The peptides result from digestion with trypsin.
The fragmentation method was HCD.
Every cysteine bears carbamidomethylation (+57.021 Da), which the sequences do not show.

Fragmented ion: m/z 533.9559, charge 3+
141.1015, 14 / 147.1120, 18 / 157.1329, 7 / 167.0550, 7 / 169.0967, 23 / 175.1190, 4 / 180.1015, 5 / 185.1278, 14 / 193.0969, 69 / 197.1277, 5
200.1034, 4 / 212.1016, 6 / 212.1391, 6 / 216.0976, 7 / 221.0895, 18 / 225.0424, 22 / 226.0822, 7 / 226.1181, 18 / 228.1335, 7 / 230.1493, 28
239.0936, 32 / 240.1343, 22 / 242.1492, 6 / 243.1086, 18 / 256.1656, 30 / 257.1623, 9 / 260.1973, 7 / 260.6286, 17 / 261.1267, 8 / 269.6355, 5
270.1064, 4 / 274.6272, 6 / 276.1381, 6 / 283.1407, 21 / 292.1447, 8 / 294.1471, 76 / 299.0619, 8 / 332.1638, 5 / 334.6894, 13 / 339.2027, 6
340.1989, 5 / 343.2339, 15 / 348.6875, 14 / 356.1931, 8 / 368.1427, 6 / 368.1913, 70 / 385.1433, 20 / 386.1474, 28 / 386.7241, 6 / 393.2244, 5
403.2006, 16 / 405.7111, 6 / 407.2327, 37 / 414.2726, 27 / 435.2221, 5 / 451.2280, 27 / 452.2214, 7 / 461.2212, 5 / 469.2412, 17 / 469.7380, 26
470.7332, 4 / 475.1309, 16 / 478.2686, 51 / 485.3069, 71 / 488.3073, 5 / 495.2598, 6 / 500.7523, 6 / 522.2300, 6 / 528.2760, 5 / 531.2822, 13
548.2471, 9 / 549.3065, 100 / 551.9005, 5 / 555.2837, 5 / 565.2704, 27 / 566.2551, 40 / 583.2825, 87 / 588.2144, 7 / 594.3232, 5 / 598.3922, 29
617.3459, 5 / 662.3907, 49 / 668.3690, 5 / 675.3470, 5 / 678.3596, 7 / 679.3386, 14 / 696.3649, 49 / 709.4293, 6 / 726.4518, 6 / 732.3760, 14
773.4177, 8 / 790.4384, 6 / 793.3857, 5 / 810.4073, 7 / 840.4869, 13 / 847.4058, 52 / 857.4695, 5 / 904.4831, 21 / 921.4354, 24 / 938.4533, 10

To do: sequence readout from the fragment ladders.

The precursor appears at m/z 533.9559 with charge 3+; its neutral mass is 1598.846 Da.

y ions: C-terminus first, starting mass water plus a proton (19.018):
y1 147.1120: +128.0942 = K
y2 294.1471: +147.0351 = M(+15.99)
y3 407.2327: +113.0856 = L/I
y4 478.2686: +71.0359 = A
y5 549.3065: +71.0379 = A
y6 662.3907: +113.0842 = L/I
y7 790.4384: +128.0477 = Q
y8 904.4831: +114.0447 = N
From the last y ion up to MH+: 695.37 = unidentified residues

From the N-terminus, the b series, with one proton (1.007) as its origin:
b2 169.0967: +168.0894 = a gap (could be A + P, in either order)
b3 240.1343: +71.0376 = A
b4 368.1913: +128.0570 = Q
b5 469.2412: +101.0499 = T
b6 583.2825: +114.0413 = N
b7 696.3649: +113.0824 = L/I
b8 810.4073: +114.0424 = N
b9 938.4533: +128.0460 = Q

Putting the steps together: {168.0894}AQTNLNQLAALM(+15.99)K. This is not a full sequence. L stands for leucine or isoleucine, which have the same mass.

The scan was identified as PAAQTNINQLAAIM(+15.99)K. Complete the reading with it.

168.0894 = PA (calculated 168.090)
Peptide mass: 1598.845 Da (calculated).

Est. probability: 99%
Interpreted peaks:
141.1015 a2
147.1120 y1
157.1329 int LA-CO
169.0967 b2
185.1278 int LA
200.1034 int AQ
212.1391 a3
216.0976 int TN
228.1335 int NI
230.1493 y2-CH4SO
240.1343 b3
242.1492 int QL
243.1086 int NQ
256.1656 int LAA
261.1267 int IM(+15.99)
276.1381 y2-H2O
294.1471 y2
332.1638 int AIM(+15.99)
340.1989 a4
343.2339 y3-CH4SO
356.1931 int INQ
368.1913 b4
403.2006 int AAIM(+15.99)
407.2327 y3
414.2726 y4-CH4SO
451.2280 b5-H2O
469.2412 b5
478.2686 y4
485.3069 y5-CH4SO
528.2760 p-NH3³⁺
549.3065 y5
555.2837 a6
565.2704 b6-H2O
566.2551 b6-NH3
583.2825 b6
598.3922 y6-CH4SO
662.3907 y6
668.3690 a7
678.3596 b7-H2O
679.3386 b7-NH3
696.3649 b7
726.4518 y7-CH4SO
773.4177 y7-NH3
790.4384 y7
793.3857 b8-NH3
810.4073 b8
840.4869 y8-CH4SO
904.4831 y8
921.4354 b9-NH3
938.4533 b9